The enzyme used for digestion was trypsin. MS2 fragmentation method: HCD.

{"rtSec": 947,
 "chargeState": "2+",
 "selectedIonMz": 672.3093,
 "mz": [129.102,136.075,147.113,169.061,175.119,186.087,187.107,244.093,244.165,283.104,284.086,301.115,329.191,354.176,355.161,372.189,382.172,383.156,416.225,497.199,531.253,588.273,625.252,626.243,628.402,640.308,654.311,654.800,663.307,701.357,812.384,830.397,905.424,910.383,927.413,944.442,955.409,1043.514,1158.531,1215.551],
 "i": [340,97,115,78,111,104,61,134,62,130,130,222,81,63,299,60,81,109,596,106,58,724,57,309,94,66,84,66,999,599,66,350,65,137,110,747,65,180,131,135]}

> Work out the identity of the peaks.
y1 +R 175.119, y3 +GP 329.191, y4 +S 416.225, y5 +D 531.253, y6 +G 588.273, y7 +L 701.357, y8 +E 830.397, y9 +N 944.442, y10 +V 1043.514, y11 +D 1158.531, y12 +G 1215.551, b2 +QG 186.087, b3 +D 301.115, y8-18 812.384, y9-17 927.413, b2-17 169.061, b3-18 283.104, b3-17 284.086, b4-18 382.172, b4-17 383.156, b5-17 497.199, b6-18 625.252, b6-17 626.243, b9-18 910.383, precursor-18^2 663.307, int NE 244.093

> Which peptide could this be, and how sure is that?
QGDVNELGDSGPR
Reliability: high, 90%

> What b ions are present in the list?
b2 and b3.

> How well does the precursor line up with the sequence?
The m/z should be 672.3129 in theory, so the error is -5.4 ppm.